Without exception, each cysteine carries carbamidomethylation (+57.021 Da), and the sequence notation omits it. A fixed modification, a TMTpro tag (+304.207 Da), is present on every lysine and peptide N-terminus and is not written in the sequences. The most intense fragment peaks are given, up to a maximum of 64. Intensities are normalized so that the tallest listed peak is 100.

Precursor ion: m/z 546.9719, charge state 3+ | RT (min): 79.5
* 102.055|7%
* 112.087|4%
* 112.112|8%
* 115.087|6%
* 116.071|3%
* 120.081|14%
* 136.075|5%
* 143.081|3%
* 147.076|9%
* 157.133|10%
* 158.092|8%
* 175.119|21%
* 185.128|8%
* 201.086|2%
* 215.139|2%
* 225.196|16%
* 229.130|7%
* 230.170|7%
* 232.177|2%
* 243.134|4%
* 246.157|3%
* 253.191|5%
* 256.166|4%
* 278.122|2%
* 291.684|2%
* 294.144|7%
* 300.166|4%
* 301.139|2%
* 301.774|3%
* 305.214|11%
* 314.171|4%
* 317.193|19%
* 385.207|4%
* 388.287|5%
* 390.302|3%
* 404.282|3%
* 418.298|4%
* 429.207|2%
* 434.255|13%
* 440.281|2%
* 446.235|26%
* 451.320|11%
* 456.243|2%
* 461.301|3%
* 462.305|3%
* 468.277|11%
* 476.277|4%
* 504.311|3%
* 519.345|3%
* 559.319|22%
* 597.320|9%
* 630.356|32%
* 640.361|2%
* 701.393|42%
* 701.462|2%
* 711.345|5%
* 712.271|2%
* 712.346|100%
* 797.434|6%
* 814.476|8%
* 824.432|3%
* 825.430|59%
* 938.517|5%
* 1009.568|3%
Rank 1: YEDLLAAIEAAR [99%]
Modified residues: only the fixed ones
Theoretical neutral mass: 1637.8949 Da
Share of listed intensity explained: 75%
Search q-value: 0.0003
Neutral mass: 1637.894 Da
Order not fixed by the main ion series: none
Annotated peaks:
| m/z | ion |
|---|---|
| 712.35 | b3 |
| 825.43 | b4 |
| 701.39 | y7 |
| 630.36 | y6 |
| 446.24 | y4 |
| 559.32 | y5 |
| 175.12 | y1 |
| 317.19 | y3 |
| 305.21 | tag ion |
| 468.28 | b1 |
| 157.13 | int(LA-CO) |
| 597.32 | b2 |
| 814.48 | y8 |
| 158.09 | y1-NH3 |
| 185.13 | int(LA) |
| 229.13 | y2-NH3 |
| 102.06 | immonium E |
| 115.09 | int(AA-CO) |
| 797.43 | a4 |
| 938.52 | b5 |
| 136.08 | immonium Y |
| 300.17 | y3-NH3 |
| 314.17 | int(AIE) |
| 243.13 | int(IE) |
| 256.17 | int(LAA) |
| 385.21 | int(AAIE) |
| 112.09 | immonium R-NH3 |
| 143.08 | int(AA) |
| 246.16 | y2 |
| 215.14 | int(IE-CO) |
| 201.09 | int(EA) |
| 440.28 | a1 |
| 429.21 | y4-NH3 |

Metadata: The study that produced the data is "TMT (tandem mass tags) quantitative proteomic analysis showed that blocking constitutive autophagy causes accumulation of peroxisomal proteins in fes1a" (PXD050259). Source organism: Arabidopsis thaliana. Experimental condition: material: seedlings; medium: MS solid medium. The enzyme used for digestion was trypsin. Mass spectrometer: Q Exactive HF. Fragmentation method: HCD.